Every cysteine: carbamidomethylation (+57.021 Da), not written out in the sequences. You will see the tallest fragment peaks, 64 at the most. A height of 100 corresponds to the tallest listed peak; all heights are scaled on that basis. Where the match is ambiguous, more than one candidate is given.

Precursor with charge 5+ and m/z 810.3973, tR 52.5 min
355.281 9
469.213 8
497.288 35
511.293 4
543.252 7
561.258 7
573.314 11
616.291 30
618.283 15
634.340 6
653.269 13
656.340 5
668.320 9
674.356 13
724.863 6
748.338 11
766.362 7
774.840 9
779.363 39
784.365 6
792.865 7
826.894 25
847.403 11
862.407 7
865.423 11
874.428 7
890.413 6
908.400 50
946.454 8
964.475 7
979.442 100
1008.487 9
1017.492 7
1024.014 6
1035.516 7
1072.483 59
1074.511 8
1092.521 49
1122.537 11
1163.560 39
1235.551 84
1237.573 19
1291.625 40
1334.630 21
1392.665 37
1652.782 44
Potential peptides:
1. GAMEYTIVVAETADSPATLQYLAPYTGAALAEYFMYR 90%
Calculated monoisotopic mass: 4046.9322 Da | Bond coverage: 14 of 36 | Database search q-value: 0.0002 | Protein match: ATP synthase subunit alpha, chloroplastic (atpA, P56757) | Protein positions: 217-253 | Organism: Arabidopsis thaliana | Precursor neutral mass: 4046.950 Da | Order taken from the database: G1-T6, I7-V8, E11-L22, P24-Y25, G27-A28, F34-R37
Explained peaks:
y4	616.291
b6	653.269
int. PATLQY	674.356
b7-H2O	748.338
y5	779.363
y14++	826.894
b8-H2O	847.403
y15++	862.407
b8	865.423
y6	908.400
b9-H2O	946.454
b9	964.475
y7	979.442
b10-H2O	1017.492
b10	1035.516
y8-H2O	1074.511
y8	1092.521
y9	1163.560
y11	1291.625
y12	1392.665
y14	1652.782

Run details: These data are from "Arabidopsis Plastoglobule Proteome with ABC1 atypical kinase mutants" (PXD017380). The material is from Arabidopsis thaliana. Digestion of the proteins employed trypsin. The spectra were recorded on Q Exactive.